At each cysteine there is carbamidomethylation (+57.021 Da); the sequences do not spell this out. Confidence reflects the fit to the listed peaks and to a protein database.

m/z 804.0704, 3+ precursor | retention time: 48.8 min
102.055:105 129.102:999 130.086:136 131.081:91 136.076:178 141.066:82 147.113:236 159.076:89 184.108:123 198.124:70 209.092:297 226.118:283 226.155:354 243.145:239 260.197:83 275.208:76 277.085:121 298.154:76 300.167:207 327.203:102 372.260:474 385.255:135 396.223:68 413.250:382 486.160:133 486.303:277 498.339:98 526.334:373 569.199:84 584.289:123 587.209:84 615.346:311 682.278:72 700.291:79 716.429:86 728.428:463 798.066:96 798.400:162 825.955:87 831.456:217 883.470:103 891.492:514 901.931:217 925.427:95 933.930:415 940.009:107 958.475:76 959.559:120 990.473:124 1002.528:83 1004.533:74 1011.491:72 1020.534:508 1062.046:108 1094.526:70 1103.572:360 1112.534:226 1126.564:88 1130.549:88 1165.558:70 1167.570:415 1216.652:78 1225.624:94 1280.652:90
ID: NKGIIW[Oxidation]GEDTLM[Oxidation]EYLENPKK
Certainty: 70%
Neutral mass: 2409.189 Da
Fragment matches: y1-H2O 129.102 | y7 891.492 | y8 1020.534 | y3 372.260 | y6 728.428 | y15-H2O^2 933.930 | y9 1167.570 | b4 413.250 | b5 526.334 | y9-CH4SO 1103.572 | internal PK 226.155 | y5 615.346 | b2-NH3 226.118 | y4 486.303 | b2 243.145 | y1 147.113 | b10-H2O 1112.534 | b3 300.167 | immonium Y 136.076 | precursor-NH3^3 798.400 | y1-NH3 130.086 | a4 385.255 | y16-H2O^2 990.473 | y9^2 584.289 | internal M[Oxidation]E 277.085 | immonium E 102.055 | a5 498.339 | precursor-H2O^3 798.066 | b11-H2O 1225.624 | y10 1280.652 | b10 1130.549 | y8-H2O 1002.528 | y10-CH4SO 1216.652 | y2 275.208 | b9-H2O 1011.491 | b4-H2O^2 198.124 | b4-NH3 396.223

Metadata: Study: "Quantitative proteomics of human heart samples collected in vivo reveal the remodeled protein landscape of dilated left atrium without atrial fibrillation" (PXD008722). The analysed material came from Homo sapiens. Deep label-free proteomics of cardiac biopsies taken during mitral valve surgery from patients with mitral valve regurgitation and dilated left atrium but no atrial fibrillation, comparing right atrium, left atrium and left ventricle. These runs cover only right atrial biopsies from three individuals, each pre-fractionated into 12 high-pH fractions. Recorded for this sample: material: right atrium biopsy; clinical group: mitral valve regurgitation; fraction: 2. Enzyme: trypsin. Fragment spectra were generated by HCD and measured on Q Exactive.